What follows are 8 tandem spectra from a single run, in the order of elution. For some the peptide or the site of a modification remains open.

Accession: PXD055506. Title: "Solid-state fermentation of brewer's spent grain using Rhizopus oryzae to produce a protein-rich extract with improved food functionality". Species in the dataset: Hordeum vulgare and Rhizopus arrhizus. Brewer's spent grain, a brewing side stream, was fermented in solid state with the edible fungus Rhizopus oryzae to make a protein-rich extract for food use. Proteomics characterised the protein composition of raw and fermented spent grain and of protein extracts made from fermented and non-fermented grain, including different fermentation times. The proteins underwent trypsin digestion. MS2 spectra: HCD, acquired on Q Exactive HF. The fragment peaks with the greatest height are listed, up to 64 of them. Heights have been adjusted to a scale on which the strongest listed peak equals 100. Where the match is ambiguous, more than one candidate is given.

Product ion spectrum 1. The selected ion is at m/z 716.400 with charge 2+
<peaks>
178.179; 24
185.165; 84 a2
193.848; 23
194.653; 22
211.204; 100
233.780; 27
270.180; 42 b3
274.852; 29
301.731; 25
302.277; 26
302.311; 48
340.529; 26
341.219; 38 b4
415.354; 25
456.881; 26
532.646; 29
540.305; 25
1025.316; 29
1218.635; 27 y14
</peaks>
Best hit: VIGAVSGGVDSTVAAK selected as M+1 - 60% or something unlisted - 40%

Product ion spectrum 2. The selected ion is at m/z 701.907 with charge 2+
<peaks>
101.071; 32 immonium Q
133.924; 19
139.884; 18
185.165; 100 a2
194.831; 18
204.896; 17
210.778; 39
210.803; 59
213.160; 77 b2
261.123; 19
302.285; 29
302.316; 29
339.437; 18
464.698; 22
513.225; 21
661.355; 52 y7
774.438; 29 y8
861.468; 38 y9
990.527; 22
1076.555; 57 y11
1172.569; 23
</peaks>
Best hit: LVISQSISGTGALR selected as M+1 - 90%
Elemental formula: C60H108N18O20
Monoisotopic mass: 1400.7987 Da

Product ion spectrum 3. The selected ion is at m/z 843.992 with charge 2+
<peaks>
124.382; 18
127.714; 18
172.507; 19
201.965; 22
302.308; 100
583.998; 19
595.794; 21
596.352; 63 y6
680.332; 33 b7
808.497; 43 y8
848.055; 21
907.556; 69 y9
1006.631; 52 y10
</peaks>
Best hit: TALEGAHVVVIPAGVPR selected as M+1 - 90%
Elemental formula: C76H128N22O21
Monoisotopic mass: 1684.9624 Da

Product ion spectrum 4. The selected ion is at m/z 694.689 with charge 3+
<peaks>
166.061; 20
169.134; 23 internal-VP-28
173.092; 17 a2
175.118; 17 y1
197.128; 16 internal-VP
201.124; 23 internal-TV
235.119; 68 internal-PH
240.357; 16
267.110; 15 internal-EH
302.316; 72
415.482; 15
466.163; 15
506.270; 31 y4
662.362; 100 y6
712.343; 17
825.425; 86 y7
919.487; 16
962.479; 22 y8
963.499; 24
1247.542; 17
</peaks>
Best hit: EAPHTVIELEHYGVPFSR selected as M+1 - 90%
Elemental formula: C95H141N25O28
Monoisotopic mass: 2080.0378 Da

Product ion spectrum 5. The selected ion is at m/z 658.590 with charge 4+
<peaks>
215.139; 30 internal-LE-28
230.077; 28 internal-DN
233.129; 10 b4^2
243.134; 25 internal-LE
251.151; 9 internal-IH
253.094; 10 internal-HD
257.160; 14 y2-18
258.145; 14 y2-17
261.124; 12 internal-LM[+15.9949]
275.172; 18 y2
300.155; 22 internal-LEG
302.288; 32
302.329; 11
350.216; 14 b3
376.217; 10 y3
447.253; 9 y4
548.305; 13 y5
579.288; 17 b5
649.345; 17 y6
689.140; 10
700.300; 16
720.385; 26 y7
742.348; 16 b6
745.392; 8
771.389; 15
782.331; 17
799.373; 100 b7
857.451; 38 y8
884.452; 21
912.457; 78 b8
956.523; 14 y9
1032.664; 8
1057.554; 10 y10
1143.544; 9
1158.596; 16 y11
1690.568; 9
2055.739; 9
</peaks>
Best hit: VIHDNYGILEGLM[+15.9949]TTVHATTATQK selected as M+2 - 99%
Elemental formula: C114H185N31O38S
Monoisotopic mass: 2628.3218 Da

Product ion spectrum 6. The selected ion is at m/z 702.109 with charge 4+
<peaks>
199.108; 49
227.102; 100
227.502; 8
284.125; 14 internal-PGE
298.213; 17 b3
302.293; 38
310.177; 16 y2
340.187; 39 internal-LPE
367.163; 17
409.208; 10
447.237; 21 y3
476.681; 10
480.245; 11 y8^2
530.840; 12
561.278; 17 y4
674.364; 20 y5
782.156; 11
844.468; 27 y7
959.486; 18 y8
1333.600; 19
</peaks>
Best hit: AILPELSAPGEVASHDASTN[+0.9840]GLINHYK - 90%
Elemental formula: C123H193N33O42
Monoisotopic mass: 2804.3981 Da
Source protein: Glucose-6-phosphate isomerase (G6F51_007814, A0A9P6Y7U0)

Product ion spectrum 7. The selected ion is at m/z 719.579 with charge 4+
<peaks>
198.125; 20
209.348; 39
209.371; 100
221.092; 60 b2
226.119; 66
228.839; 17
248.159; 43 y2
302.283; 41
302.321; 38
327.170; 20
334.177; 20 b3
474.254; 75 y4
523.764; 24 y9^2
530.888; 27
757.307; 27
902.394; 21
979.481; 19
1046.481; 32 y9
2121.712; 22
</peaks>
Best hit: GYIWNYGAFPQTWEDPNHSHPETK selected as M+1 - 45% or GYIWNYGAFPQTWEDPN[+0.9840]HSHPETK - 10% or something unlisted - 45%
The extra dalton could be deamidation or an isotope peak.

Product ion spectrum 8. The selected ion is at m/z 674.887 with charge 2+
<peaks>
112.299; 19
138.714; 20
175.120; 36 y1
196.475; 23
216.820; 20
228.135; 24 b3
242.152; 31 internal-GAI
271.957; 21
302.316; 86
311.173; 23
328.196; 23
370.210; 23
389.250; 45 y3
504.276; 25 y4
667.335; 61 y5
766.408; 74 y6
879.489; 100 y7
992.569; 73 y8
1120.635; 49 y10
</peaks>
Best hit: GAVGAILVYDITR selected as M+1 - 98%
Elemental formula: C61H102N16O18
Monoisotopic mass: 1346.7558 Da